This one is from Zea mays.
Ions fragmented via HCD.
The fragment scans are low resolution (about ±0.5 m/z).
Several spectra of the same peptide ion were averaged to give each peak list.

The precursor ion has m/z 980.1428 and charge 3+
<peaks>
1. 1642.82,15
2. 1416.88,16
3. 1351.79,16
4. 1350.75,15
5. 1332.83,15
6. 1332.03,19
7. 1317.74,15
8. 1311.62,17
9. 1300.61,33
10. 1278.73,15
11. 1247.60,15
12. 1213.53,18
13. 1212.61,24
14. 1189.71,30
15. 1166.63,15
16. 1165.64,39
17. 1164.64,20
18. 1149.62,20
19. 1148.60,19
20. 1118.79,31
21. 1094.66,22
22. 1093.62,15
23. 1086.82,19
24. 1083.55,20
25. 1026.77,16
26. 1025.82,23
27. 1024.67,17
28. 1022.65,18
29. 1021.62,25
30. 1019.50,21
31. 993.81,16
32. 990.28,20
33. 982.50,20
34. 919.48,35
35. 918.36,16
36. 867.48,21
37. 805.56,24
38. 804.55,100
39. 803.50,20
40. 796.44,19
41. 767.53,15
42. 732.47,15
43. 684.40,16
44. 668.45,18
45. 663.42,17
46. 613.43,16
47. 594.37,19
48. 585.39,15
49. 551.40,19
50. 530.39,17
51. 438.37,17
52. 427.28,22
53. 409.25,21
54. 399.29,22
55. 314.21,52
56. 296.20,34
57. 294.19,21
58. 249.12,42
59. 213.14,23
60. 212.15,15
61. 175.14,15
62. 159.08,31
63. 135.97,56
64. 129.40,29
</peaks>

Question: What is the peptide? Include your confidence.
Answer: {"LYPDTIWASGKPNLAVETDASDSNVM(ox)K": "99%"}

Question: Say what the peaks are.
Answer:
Y immonium 135.97
W immonium 159.08
a2 249.12
y2 294.19
y5 594.37
y20^3 684.40
y7 796.44
y8 867.48
y17^2 918.36
b17-18^2 919.48
y9 982.50
y19^2 990.28
a9 1019.50
y20^2 1025.82
y10 1083.55
y21^2 1118.79
y11 1212.61
y11 M+1 1213.53
y12 1311.62
y25^2 1332.03

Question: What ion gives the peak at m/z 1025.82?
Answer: The peak at m/z 1025.82 is assigned to y20^2, which represents the last 20 residues (ASGKPNLAVETDASDSNVMK), charge 2+.